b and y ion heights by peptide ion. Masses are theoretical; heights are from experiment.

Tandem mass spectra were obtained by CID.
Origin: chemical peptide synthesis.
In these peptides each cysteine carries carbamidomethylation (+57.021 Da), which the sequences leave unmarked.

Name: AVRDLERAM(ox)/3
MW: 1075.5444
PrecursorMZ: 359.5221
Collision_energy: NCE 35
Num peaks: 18
166.053 50 y1
171.113 60 b2
221.624 60 b4^2
237.090 50 y2
261.621 10 y4^2
278.166 90 b5^2
318.163 90 y5^2
327.214 20 b3
342.687 80 b6^2
393.191 180 y3
420.738 230 b7^2
442.241 140 b4
453.727 999 y7^2
456.257 140 b8^2
503.261 300 y8^2
522.234 210 y4
555.325 40 b5
635.318 10 y5

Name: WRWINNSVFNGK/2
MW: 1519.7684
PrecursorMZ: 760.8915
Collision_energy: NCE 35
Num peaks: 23
318.177 225 y3
326.177 150 y6^2
343.188 150 b2
465.246 575 y4
528.772 50 b8^2
529.267 100 b3
564.314 125 y5
602.307 50 b9^2
642.351 350 b4
651.346 200 y6
659.328 75 b10^2
667.852 75 y11^2
687.839 150 b11^2
756.394 75 b5
870.437 225 b6
879.432 250 y8
957.469 275 b7
992.516 75 y9
1056.537 999 b8
1178.595 250 y10
1203.606 599 b9
1317.649 375 b10
1374.670 150 b11

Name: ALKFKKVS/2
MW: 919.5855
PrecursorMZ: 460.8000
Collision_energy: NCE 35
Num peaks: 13
185.128 40 b2
205.118 40 y2
313.223 60 b3
333.213 70 y3
358.745 110 b6^2
368.739 430 y6^2
408.279 999 b7^2
425.281 100 y7^2
588.387 50 b5
608.377 280 y5
716.482 80 b6
736.472 150 y6
815.550 10 b7

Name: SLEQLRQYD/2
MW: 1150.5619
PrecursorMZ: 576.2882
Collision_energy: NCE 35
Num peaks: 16
201.123 70 b2
297.108 170 y2
330.166 70 b3
425.167 100 y3
428.238 70 b7^2
458.225 60 b4
476.230 170 y7^2
509.769 999 b8^2
532.772 50 y8^2
581.268 60 y4
694.352 130 y5
727.410 170 b6
822.410 180 y6
855.468 300 b7
951.453 190 y7
1018.532 20 b8

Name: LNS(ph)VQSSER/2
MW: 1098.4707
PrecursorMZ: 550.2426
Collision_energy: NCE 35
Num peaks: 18
175.119 170 y1
228.134 270 b2
239.616 10 y4^2
303.646 70 y5^2
304.162 90 y2
353.180 30 y6^2
391.194 380 y3
395.133 100 b3
436.679 70 y7^2
478.226 829 y4
494.201 180 b4
606.284 999 y5
622.260 160 b5
705.353 250 y6
709.292 60 b6
872.351 320 y7
925.366 140 b8
986.394 30 y8

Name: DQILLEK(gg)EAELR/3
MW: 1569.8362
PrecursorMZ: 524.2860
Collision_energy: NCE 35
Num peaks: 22
175.119 10 y1
209.126 10 y3^2
244.093 230 b2
244.645 20 y4^2
288.203 50 y2
357.177 110 b3
417.246 70 y3
430.235 130 y6^2
470.261 60 b4
477.766 20 b7^2
488.283 110 y4
494.757 130 y7^2
542.288 30 b8^2
551.299 260 y8^2
577.806 20 b9^2
583.345 50 b5
607.841 609 y9^2
617.325 80 y5
642.328 10 b10^2
664.383 999 y10^2
712.388 40 b6
859.463 20 y6

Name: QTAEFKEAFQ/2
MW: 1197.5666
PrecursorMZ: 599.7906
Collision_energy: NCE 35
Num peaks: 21
230.114 125 b2
294.145 500 y2
301.151 42 b3
365.182 83 y3
385.198 42 y6^2
417.703 291 b7^2
430.193 83 b4
453.222 291 b8^2
485.237 250 y8^2
494.225 125 y4
526.756 416 b9^2
535.761 166 y9^2
577.262 500 b5
622.320 749 y5
705.357 42 b6
769.388 999 y6
834.399 42 b7
898.430 250 y7
905.436 208 b8
969.468 458 y8
1052.505 624 b9

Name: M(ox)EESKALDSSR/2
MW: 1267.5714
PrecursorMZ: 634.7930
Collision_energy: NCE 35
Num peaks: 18
277.085 158 b2
349.183 999 y3
406.128 263 b3
432.233 158 y8^2
464.210 421 y4
493.160 158 b4
496.754 210 y9^2
561.275 53 y10^2
577.294 579 y5
621.255 158 b5
648.331 946 y6
692.292 105 b6
776.426 263 y7
805.376 105 b7
863.458 683 y8
920.403 789 b8
992.501 315 y9
1094.467 53 b10